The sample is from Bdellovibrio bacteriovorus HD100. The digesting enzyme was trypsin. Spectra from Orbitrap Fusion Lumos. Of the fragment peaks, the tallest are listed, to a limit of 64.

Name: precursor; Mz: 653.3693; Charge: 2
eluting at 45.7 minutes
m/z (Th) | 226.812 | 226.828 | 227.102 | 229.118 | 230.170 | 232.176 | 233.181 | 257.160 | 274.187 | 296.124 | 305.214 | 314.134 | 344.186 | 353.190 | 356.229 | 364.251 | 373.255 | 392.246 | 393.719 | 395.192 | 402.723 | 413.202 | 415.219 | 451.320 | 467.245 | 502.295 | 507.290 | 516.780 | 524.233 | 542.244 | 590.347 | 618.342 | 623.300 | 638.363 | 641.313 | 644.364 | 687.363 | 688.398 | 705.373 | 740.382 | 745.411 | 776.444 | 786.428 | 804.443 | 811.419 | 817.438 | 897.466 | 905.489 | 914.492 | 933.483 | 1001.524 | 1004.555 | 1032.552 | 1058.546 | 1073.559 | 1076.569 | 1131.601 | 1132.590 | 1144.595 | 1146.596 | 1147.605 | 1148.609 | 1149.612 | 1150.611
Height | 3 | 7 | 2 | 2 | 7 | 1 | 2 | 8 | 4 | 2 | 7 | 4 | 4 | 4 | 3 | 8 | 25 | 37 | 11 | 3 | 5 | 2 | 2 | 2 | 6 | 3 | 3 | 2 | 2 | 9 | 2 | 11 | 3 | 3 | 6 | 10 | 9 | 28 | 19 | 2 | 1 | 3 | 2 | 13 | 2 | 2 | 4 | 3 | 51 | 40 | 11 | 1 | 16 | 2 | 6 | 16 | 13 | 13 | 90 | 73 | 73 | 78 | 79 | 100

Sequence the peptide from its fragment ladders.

The neutral mass calculated from the precursor m/z 653.3693 and charge 2+ is 1304.724 Da.

y series, read from the C-terminus, starting from water plus a proton (19.018):
y2 274.187: +255.169 = a gap that may be R + V (this step gives no order)
y3 373.255: +99.068 = V
y4 502.295: +129.040 = E
y6 688.398: +186.103 = a gap that may be S + V (this step gives no order)
y7 817.438: +129.040 = E
y8 914.492: +97.054 = P
From: last y ion; to: whole peptide (MH+); difference: 391.24 = S with the terminal +304.21

b ions read from the N-terminal end; the starting point is a proton (1.007):
b1 392.246: +391.239 = S with the terminal +304.21
b3 618.342: +226.096 = a gap that may be E + P (this step gives no order)
b4 705.373: +87.031 = S
b5 804.443: +99.070 = V
b6 933.483: +129.040 = E
b7 1032.552: +99.069 = V
Final b -> MH+ less water: 255.17 = a gap that may be R + V (this step gives no order)

Result: [TMTpro]-SPESVEV<gap 255.169>, incomplete where a mass is shown.

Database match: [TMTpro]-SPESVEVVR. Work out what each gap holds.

255.169 = VR (calculated 255.170)
Peptide mass: 1304.726 Da (calculated).

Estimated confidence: secure, 99%
Peaks accounted for: y2-NH3 (257.160), y2 (274.187), internal-PES-H2O (296.124), tag ion (305.214), internal-PES (314.134), y3-NH3 (356.229), a1 (364.251), y3 (373.255), b1 (392.246), internal-PESV (413.202), internal-SVEV (415.219), y4 (502.295), internal-PESVE (542.244), a3 (590.347), b3 (618.342), internal-PESVEV (641.313), precursor-H2O(2+) (644.364), b4-H2O (687.363), y6 (688.398), b4 (705.373), a5 (776.444), b5-H2O (786.428), b5 (804.443), y7 (817.438), y8-NH3 (897.466), a6 (905.489), y8 (914.492), b6 (933.483), a7 (1004.555), b7 (1032.552)